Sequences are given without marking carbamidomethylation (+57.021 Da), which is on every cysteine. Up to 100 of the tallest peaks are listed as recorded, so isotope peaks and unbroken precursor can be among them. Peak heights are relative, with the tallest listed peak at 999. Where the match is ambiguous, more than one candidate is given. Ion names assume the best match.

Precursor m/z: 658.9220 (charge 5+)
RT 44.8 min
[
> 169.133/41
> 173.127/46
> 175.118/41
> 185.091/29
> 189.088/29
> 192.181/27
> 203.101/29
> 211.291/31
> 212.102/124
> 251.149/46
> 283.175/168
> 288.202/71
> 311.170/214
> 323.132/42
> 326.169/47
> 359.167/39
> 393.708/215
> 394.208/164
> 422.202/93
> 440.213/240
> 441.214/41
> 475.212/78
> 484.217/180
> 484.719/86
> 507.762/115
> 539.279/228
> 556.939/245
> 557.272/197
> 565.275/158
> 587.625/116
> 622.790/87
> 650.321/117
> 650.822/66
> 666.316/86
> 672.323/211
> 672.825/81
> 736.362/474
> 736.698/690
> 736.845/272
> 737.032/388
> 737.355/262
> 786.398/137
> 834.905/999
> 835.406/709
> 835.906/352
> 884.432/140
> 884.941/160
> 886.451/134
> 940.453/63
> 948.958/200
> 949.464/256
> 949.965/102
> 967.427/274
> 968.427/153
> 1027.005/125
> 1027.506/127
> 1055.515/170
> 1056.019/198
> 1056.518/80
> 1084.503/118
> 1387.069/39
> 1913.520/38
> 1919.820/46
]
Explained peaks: y1 175.118, int. TS 189.088, int. PGG 212.102, b2 251.149, int. VPGG 311.170, int. EVP 326.169, y6 2+ 393.708, y6 2+ isotope 394.208, int. PGGVE 440.213, int. PGGVE isotope 441.214, b9-H2O 2+ 484.217, b9-H2O 2+ isotope 484.719, y8 2+ 507.762, int. PGGVEV 539.279, y14 3+ 556.939, y14 3+ isotope 557.272, b5 565.275, y10 2+ 622.790, b6 666.316, y11 2+ 672.323, y11 2+ isotope 672.825, y20 3+ 736.362, y20 3+ isotope 736.698, y12 2+ 736.845, y20 3+ 2nd isotope 737.032, y14 2+ 834.905, y14 2+ isotope 835.406, y14 2+ 2nd isotope 835.906, y15 2+ 884.432, y15 2+ isotope 884.941, y16-NH3 2+ 940.453, y16 2+ 948.958, y16 2+ isotope 949.464, y16 2+ 2nd isotope 949.965, b9-H2O 967.427, b9-H2O isotope 968.427, y18 2+ 1027.005, y18 2+ isotope 1027.506, y19 2+ 1055.515, y19 2+ isotope 1056.019, y19 2+ 2nd isotope 1056.518, b10 1084.503
Likeliest peptide: LHEGQTSMTVPGGVEVPVEVDDIDHFGNRR
Match probability: 0.99
Modified residues: none
Formula: C140H220N42O48S
Theoretical neutral mass: 3289.5786 Da
Precursor error: -1.5 ppm
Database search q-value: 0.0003
Protein match: DNA-directed RNA polymerase subunit beta (rpoB, P60281)
Taxon: Mycolicibacterium smegmatis
Residues the ladder does not order: L1-H2, E3-Q5, S7-V10, G13-V14, P17-V18, I23-D24, H25-R29

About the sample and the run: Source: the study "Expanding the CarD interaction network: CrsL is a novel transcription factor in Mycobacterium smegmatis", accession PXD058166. The biological material was derived from Mycolicibacterium smegmatis. Conditions of this sample: material: cells; genotype: ApeB-FLAG; treatment: anhydrotetracycline induction; dose: 10 ng/mL anhydrotetracycline; time: exponential phase (6 h); medium: Middlebrook 7H9 with 0.2% glycerol and 0.05% Tween 80; extract: anti-FLAG immunoprecipitation eluate. The protease here was trypsin. These are HCD spectra acquired on Orbitrap Fusion Lumos.